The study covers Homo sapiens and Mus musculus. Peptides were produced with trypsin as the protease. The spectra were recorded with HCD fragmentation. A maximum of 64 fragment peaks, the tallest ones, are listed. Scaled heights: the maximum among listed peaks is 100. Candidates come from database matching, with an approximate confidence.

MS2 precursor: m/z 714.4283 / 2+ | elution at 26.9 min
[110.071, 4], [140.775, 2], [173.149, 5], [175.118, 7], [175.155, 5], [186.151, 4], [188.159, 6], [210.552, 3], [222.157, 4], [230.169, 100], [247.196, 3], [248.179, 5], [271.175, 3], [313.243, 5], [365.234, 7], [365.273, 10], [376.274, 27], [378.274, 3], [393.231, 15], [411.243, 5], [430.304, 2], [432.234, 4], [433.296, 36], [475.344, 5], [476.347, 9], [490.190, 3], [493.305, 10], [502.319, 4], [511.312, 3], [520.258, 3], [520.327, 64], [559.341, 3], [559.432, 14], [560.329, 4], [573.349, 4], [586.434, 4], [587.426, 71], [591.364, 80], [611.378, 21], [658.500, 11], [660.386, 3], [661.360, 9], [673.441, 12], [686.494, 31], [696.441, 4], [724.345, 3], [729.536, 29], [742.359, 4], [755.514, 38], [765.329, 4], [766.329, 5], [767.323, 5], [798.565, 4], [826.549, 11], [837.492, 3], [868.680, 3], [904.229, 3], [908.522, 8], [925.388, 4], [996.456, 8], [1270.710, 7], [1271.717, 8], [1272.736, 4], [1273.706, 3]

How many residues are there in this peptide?
The peptide is 7 residues long.

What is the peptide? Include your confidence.
(+229.16)-K(+229.16)VC(+47.98)ASGK(+229.16)
Est. probability: 90%

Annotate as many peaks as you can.
376.274 [y1] | 433.296 [y2] | 520.327 [y3] | 591.364 [y4] | 742.359 [y5] | 587.426 [b1] | 686.494 [b2] | 837.492 [b3] | 908.522 [b4] | 502.319 [y3-H2O] | 573.349 [y4-H2O] | 724.345 [y5-H2O] | 559.432 [a1] | 658.500 [a2] | 230.169 [whole tag]

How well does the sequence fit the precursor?
The deviation from the calculated m/z of 714.4284 is -0.1 ppm.

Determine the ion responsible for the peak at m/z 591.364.
Identity of m/z 591.364: y4 - the last 4 residues (ASGK), charge 1+.